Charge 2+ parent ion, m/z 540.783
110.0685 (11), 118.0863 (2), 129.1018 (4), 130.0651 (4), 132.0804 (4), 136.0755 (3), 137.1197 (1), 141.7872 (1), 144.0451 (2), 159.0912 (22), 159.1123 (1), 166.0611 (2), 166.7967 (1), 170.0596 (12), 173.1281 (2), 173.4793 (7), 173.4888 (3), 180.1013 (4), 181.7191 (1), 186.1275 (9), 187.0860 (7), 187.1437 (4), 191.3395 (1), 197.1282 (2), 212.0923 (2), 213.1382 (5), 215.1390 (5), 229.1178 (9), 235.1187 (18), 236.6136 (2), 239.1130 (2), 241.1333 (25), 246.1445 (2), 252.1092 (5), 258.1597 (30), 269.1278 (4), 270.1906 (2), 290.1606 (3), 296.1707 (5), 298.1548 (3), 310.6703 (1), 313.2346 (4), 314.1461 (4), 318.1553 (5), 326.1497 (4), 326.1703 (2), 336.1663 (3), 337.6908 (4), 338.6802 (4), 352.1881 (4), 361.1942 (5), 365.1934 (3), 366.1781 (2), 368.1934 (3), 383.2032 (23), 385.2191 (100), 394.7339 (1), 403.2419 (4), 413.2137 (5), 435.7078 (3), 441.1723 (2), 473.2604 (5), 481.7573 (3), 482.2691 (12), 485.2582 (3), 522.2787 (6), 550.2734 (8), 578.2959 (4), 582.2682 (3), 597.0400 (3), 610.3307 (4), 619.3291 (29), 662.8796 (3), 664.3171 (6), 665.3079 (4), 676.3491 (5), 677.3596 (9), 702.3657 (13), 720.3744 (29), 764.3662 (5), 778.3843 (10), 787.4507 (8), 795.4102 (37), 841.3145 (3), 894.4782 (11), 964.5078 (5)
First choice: WVGQQVHNL [0.99]
Calculated monoisotopic mass: 1079.5512 Da; Matched intensity: 27%; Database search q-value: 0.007; Protein's organism: Homo sapiens; Precursor neutral mass: 1079.551 Da; Residues the ladder does not order: G3-Q4, N8-L9
Peak assignments: 159.0912 -> Imm-W; 229.1178 -> y2-NH3; 246.1445 -> y2; 258.1597 -> a2; 314.1461 -> internal GQQ; 365.1934 -> y3-H2O; 366.1781 -> y3-NH3; 383.2032 -> y3; 413.2137 -> internal VGQQ; 482.2691 -> y4; 582.2682 -> b5-NH3; 610.3307 -> y5; 778.3843 -> y7-NH3; 795.4102 -> y7; 894.4782 -> y8

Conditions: This one is from Homo sapiens. The sample: run type: fraction series; strain: SK-N-MC expressing HLA-A*02:01; material: cells; health: Ewing sarcoma; treatment: untreated; extract: HLA class I peptides (bb7.2 immunoprecipitation); fraction: 7. Prep note: protease digestion skipped. Instrument used: Orbitrap Fusion.